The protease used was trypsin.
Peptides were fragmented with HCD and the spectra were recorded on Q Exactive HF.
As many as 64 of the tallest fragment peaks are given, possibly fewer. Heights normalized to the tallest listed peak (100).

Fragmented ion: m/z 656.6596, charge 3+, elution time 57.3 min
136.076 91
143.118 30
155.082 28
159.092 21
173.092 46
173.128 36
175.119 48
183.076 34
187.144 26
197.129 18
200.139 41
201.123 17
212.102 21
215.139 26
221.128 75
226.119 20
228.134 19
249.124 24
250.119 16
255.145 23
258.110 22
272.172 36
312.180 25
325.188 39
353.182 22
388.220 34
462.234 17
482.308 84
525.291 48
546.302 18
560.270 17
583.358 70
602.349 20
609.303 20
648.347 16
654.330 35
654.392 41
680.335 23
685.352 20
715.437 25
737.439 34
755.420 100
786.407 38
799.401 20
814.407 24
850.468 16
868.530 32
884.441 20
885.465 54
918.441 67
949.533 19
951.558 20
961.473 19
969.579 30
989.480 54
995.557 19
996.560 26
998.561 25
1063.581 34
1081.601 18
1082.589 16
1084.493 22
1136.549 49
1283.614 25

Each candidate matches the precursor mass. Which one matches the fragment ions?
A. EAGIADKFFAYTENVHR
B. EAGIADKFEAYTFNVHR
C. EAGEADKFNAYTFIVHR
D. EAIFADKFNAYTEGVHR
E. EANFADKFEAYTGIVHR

The answer is EAGIADKFFAYTENVHR, option A. Per candidate, the matched b and y ions number 12 for A, 10 for B, 4 for C, 3 for D and 3 for E.

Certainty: 99%
Ions assigned: 175.119 -> y1, 312.180 -> y2, 525.291 -> y4, 654.330 -> y5, 918.441 -> y7, 989.480 -> y8, 1136.549 -> y9, 1283.614 -> y10, 799.401 -> y13++, 884.441 -> y15++, 258.110 -> b3, 685.352 -> b7, 560.270 -> y9-NH3++, 183.076 -> b2-H2O, 353.182 -> b4-H2O, 814.407 -> b8-H2O, 961.473 -> b9-H2O, 173.092 -> a2, 462.234 -> internal ADKF, 136.076 -> Y immonium